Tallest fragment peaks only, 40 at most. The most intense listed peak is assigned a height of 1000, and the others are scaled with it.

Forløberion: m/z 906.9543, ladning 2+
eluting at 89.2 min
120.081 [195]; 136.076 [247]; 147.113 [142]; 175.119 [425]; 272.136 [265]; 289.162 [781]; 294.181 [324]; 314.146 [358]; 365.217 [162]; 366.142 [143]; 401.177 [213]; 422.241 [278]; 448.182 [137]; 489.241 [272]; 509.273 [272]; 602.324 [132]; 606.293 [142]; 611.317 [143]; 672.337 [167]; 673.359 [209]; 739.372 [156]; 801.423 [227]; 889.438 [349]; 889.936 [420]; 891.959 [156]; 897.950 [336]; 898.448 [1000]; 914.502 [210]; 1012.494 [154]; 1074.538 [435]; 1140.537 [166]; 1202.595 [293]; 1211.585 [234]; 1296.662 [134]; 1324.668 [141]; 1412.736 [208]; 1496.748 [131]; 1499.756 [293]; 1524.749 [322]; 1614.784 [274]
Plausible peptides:
  (+42.01)-RDSPIQC(+57.02)IQAIAENR	very strong, 99%
Modified residues: acetylation on the N-terminus and carbamidomethylation on C7; Theoretical neutral mass: 1811.8948 Da; Error: -0.4 ppm; Matched intensity: 71%; Cleavages seen: 12 of 14; Taxon: Homo sapiens; Order not fixed by the main ion series: P4-I5, A12-E13
Annotation: y1+ = 175.119, y2+ = 289.162, y4+ = 489.241, y5+ = 602.324, y6+ = 673.359, y7+ = 801.423, y8+ = 914.502, y9+ = 1074.538, y10+ = 1202.595, y12+ = 1412.736, y13+ = 1499.756, y14+ = 1614.784, b2+ = 314.146, b3+ = 401.177, b5+ = 611.317, b6+ = 739.372, b8+ = 1012.494, b9+ = 1140.537, b10+ = 1211.585, b10++ = 606.293, b11+ = 1324.668, b13+ = 1524.749, y2-NH3+ = 272.136, a13+ = 1496.748, p-H2O++ = 897.950, p-NH3++ = 898.448

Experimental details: Sample organism: Homo sapiens. The proteins underwent trypsin digestion. These are HCD spectra.